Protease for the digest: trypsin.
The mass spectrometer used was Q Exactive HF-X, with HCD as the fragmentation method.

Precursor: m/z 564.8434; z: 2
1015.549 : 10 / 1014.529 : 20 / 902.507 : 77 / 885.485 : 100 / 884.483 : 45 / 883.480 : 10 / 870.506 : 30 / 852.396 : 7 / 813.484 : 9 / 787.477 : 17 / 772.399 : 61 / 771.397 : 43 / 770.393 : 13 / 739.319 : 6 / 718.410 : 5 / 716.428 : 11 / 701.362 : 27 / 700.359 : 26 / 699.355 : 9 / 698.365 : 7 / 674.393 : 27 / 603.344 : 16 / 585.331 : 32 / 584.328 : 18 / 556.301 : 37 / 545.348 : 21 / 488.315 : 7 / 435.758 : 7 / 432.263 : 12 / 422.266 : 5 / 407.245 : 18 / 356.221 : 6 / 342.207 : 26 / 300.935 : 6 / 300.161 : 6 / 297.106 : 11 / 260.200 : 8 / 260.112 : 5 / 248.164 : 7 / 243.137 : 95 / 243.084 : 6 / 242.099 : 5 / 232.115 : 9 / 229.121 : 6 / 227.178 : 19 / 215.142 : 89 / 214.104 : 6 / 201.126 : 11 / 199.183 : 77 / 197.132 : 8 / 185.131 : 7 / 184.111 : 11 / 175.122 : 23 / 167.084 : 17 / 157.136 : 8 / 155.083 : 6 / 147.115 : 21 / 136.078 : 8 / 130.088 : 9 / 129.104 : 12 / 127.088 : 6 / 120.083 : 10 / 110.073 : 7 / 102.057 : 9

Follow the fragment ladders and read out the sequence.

From precursor m/z 564.8434 and charge 2+, the neutral mass comes to 1127.672 Da.

Beginning at water plus a proton (19.018), read the y ions from the C-terminus:
y1 175.122: +156.104 = R
y? 432.263: +257.141 = a gap, perhaps E + K, or R + T
y? 545.348: +113.085 = L/I
y? 674.393: +129.045 = E
y? 787.477: +113.084 = L/I
y? 902.507: +115.030 = D
Between the last y ion and the whole peptide (MH+): 226.17 = a gap consistent with L/I + L/I

Here is the b series, read from the N-terminus and starting from a proton (1.007):
b2 227.178: +226.171 = a gap consistent with L/I + L/I
b3 342.207: +115.029 = D

Partial sequence: [226.171]DLEL[257.141]R. Mass does not tell L from I, so L stands for either.

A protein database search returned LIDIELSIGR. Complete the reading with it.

226.171: LI, 226.168 by calculation
257.141: SIG, 257.138 by calculation
The whole peptide comes to 1127.655 Da, against 1127.672 measured.

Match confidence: confident
Annotation:
ion	m/z
y1 +R	175.122
y4 +SIG	432.263
y5 +L	545.348
y6 +E	674.393
y7 +I	787.477
y8 +D	902.507
b2 +LI	227.178
b3 +D	342.207
y8-NH3	885.485
a2	199.183
Imm-E	102.057
Another precursor seems to contribute: LEIADYFVR/2 at m/z 563.31, with b2 243.137, b3 356.221, y4 584.328, y5 699.355, y6 770.393, y7 883.480